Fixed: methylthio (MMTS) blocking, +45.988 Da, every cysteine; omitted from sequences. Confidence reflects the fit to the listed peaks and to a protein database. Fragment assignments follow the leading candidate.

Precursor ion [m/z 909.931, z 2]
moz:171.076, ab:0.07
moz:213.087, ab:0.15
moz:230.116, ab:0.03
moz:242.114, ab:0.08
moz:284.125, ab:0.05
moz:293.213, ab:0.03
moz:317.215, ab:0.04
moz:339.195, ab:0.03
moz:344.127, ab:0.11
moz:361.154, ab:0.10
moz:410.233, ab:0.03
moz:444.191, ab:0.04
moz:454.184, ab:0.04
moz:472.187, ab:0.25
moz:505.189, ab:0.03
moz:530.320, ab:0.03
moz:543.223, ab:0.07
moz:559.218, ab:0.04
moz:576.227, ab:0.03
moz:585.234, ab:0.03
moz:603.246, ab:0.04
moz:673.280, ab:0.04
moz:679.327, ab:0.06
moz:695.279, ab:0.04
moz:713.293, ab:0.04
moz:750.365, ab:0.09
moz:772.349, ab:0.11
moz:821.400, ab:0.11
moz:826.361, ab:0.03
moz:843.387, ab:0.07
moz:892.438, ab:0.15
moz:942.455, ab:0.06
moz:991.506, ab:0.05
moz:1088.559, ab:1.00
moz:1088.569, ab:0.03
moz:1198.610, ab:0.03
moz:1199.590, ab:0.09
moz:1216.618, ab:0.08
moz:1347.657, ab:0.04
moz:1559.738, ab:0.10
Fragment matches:
y11	1088.559
internal PDMQ	472.187
internal PD	213.087
y9	892.438
y8	821.400
internal PDM	344.127
y15	1559.738
y7	750.365
y12-NH3	1199.590
b3-H2O	242.114
y12	1216.618
b2-H2O	171.076
y6	679.327
y10	991.506
internal APD	284.125
b7-H2O	713.293
y13	1347.657
b6	603.246
y3	317.215
b6-H2O	585.234
Best candidate: STAPDMQPVAAACNVAVK
Confidence in the match: 0.99
Chemical formula: C75H127N21O25S3; Calculated mass: 1817.8474 Da; Backbone bonds with an ion: 10 of 17

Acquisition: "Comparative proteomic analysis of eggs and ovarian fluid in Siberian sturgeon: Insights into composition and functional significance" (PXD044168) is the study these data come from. The sample was obtained from Acipenser baerii. The proteins were cleaved with trypsin. MS instrument: Orbitrap Exploris 480.